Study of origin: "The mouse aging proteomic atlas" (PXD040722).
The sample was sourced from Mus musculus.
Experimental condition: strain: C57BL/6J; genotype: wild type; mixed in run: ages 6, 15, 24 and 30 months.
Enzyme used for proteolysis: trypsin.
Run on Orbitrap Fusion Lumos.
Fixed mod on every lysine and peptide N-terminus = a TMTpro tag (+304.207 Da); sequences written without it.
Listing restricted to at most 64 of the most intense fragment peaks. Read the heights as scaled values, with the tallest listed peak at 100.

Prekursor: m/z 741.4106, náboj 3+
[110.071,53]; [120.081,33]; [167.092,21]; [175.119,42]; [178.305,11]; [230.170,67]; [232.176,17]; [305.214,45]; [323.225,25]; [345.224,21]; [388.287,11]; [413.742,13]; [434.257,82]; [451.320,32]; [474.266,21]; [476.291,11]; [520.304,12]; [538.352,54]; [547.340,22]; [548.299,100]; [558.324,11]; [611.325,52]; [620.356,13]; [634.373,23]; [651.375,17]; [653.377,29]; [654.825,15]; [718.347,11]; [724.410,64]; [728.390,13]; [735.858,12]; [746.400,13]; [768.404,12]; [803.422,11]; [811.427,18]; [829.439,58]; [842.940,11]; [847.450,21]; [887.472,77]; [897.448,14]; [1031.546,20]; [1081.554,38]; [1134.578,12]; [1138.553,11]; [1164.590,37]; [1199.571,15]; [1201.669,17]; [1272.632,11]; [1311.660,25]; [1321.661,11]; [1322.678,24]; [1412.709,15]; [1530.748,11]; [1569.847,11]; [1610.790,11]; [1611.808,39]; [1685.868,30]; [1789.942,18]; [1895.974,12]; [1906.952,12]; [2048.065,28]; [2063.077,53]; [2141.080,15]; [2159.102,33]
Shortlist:
1. EISMQKEDDSK: 0.99
Modifications: only the fixed ones; Molecular formula: C76[13C]21H163N17[15N]6O32S; Precursor error: +0.8 ppm; Matched intensity: 23%; Backbone bonds with an ion: 8 of 10; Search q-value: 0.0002; From protein: Desmoplakin (Dsp, E9Q557); Location: 1235-1245; Protein's organism: Mus musculus; Neutral mass: 2221.210 Da; Residues the ladder does not order: M4-K6
Peak identities:
m/z 305.214: whole tag
m/z 434.257: b1
m/z 451.320: y1
m/z 538.352: y2
m/z 547.340: b2
m/z 634.373: b3
m/z 653.377: y3
m/z 768.404: y4
m/z 829.439: y9-18(2+)
m/z 842.940: b9(2+)
m/z 897.448: y5
m/z 1569.847: b8